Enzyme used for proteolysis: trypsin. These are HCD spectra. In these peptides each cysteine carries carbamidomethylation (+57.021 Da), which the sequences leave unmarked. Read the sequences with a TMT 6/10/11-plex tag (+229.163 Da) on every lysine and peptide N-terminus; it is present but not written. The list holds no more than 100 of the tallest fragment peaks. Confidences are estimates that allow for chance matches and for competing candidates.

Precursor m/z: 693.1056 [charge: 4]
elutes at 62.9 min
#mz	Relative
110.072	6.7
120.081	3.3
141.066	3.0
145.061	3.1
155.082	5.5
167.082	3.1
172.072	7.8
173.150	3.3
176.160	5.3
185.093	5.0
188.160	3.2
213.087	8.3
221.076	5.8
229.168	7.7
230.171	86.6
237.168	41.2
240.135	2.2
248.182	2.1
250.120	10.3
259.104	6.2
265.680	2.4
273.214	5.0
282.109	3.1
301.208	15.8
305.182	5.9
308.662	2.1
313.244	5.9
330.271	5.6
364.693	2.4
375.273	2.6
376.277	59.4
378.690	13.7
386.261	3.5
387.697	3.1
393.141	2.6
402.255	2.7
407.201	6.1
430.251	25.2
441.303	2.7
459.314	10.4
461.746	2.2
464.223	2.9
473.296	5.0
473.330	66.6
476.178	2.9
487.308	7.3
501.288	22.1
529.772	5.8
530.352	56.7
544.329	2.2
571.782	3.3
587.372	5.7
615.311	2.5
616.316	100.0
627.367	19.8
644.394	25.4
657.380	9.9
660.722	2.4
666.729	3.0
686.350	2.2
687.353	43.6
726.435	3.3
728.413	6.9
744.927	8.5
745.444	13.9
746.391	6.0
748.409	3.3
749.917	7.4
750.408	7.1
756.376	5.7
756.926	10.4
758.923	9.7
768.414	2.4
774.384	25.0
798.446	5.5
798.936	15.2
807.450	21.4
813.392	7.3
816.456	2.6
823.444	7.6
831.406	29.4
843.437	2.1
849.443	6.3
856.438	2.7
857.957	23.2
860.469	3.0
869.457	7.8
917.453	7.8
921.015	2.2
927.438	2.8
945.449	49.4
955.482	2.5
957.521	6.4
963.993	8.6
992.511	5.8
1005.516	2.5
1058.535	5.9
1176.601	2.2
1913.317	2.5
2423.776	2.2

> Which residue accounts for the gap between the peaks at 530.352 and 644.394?
Delta = 114.042; match: asparagine (N) (residue mass 114.043).

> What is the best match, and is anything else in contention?
1) AEADASGNLTKES[+79.9663]PDTNGPK | secure, 99%

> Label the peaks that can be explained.
376.277 = y_1, 473.330 = y_2, 237.168 = y_2(2+), 530.352 = y_3, 265.680 = y_3(2+), 644.394 = y_4, 745.444 = y_5, 860.469 = y_6, 957.521 = y_7, 856.438 = y_11(2+), 301.208 = b_1, 430.251 = b_2, 501.288 = b_3, 616.316 = b_4, 687.353 = b_5, 774.384 = b_6, 831.406 = b_7, 945.449 = b_8, 1058.535 = b_9, 758.923 = b_11(2+), 823.444 = b_12(2+), 627.367 = y_4-17, 728.413 = y_5-17, 843.437 = y_6-17, 756.926 = y_10-98(2+), 807.450 = y_11-98(2+), 921.015 = y_13-98(2+), 756.376 = b_6-18, 813.392 = b_7-18, 927.438 = b_8-18, 749.917 = b_11-18(2+), 750.408 = b_11-17(2+), 857.957 = b_13-98(2+), 963.993 = b_15-98(2+), 273.214 = a_1, 402.255 = a_2, 473.296 = a_3, 746.391 = a_6, 917.453 = a_8, 145.061 = SG internal, 155.082 = GP internal, 172.072 = GN internal, 185.093 = PD-28 internal, 213.087 = PD internal, 259.104 = SGN internal, 441.303 = TK-18 internal, 459.314 = TK internal, 487.308 = KE internal, 230.171 = tag ion

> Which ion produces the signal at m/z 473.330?
m/z 473.330 represents y_2, namely the last 2 residues (PK), charge 1+.

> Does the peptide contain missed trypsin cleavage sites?
missed=1; after K11.

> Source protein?
A-kinase anchor protein 12 (Akap12, Q9WTQ5), residues 1633 to 1652.